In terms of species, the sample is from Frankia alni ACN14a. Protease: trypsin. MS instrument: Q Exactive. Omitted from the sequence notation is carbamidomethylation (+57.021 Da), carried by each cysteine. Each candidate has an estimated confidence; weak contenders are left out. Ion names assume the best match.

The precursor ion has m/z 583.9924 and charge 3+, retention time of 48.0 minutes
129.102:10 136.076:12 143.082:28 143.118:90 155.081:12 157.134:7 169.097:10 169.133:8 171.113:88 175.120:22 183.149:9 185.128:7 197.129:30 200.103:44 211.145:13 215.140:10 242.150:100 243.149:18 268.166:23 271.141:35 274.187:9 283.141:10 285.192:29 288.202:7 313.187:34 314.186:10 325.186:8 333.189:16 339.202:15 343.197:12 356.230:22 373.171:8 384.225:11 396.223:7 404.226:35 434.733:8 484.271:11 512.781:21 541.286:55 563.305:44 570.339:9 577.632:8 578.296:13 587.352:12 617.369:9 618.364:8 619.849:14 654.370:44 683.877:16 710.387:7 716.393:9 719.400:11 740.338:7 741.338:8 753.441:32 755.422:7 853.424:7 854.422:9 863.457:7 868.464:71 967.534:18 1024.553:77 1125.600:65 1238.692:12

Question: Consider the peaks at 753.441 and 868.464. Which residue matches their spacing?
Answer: Peak-to-peak difference 115.023; matches aspartate (D), residue mass 115.027.

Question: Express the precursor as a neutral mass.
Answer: Multiplying (m/z − 1.00728) by 3 gives a neutral mass of 1748.955 Da.

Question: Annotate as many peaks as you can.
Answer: 242.150 = b3, 143.118 = a2, 171.113 = b2, 1024.553 = y10, 868.464 = y8, 1125.600 = y11, 541.286 = y5, 654.370 = y6, 200.103 = int(AAG), 563.305 = y11^2, 271.141 = int(AAAG), 404.226 = y4, 313.187 = b4, 753.441 = y7, 197.129 = int(LT-H2O), 285.192 = a4, 143.082 = int(AA), 356.230 = a5, 175.120 = y1, 512.781 = y10^2, 967.534 = y9, 333.189 = y3, 683.877 = y14^2, 619.849 = y12^2, 1238.692 = y12, 343.197 = int(GALT), 719.400 = y15^2, 384.225 = b5, 484.271 = y9^2, 215.140 = int(LT), 434.733 = y8^2, 373.171 = int(TGVD), 710.387 = y15-H2O^2, 185.128 = int(LA), 157.134 = int(LA-CO)

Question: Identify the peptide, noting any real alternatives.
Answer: GLAAAGALTGVDVLHAGTR 99%

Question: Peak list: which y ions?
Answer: y1, y3, y4, y5, y6, y7, y8, y9, y10, y11, y12, y14 and y15.